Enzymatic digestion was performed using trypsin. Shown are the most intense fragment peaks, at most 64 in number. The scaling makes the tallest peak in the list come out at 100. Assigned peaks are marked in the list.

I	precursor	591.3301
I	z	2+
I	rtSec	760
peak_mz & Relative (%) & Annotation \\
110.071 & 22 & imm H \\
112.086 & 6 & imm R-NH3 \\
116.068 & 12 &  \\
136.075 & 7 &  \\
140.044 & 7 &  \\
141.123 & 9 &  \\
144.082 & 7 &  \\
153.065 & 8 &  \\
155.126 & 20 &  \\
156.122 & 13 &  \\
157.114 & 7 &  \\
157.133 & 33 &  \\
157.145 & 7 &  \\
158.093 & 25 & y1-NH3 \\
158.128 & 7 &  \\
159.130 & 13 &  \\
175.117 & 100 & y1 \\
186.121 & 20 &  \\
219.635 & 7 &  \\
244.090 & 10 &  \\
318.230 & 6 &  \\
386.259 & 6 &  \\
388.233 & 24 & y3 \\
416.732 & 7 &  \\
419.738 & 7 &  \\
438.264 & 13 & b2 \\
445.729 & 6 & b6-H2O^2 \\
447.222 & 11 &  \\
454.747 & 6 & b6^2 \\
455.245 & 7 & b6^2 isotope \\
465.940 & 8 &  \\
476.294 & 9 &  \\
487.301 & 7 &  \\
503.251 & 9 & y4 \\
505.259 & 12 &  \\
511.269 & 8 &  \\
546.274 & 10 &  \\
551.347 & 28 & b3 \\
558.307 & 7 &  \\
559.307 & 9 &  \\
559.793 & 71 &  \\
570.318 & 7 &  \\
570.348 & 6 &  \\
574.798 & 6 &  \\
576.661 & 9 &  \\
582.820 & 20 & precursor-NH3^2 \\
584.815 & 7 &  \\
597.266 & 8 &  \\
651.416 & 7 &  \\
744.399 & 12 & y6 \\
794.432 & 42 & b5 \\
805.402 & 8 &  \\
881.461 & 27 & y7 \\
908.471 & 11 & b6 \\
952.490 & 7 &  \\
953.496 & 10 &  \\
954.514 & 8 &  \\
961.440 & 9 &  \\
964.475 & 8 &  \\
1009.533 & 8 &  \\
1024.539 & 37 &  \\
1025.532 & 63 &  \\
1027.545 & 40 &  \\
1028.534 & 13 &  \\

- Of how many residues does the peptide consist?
  The peptide is 8 residues long.

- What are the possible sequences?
  [TMT6plex]-AHLQDNVR - 99%

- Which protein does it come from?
  Aldo_ket_red domain-containing protein (HaLaN_01171, A0A699YHN3, Haematococcus lacustris), residues 276 to 283 (other genes whose proteins hold it: 1).

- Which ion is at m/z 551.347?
  The signal at m/z 551.347 is annotated b3: the first 3 residues (AHL), charge 1+.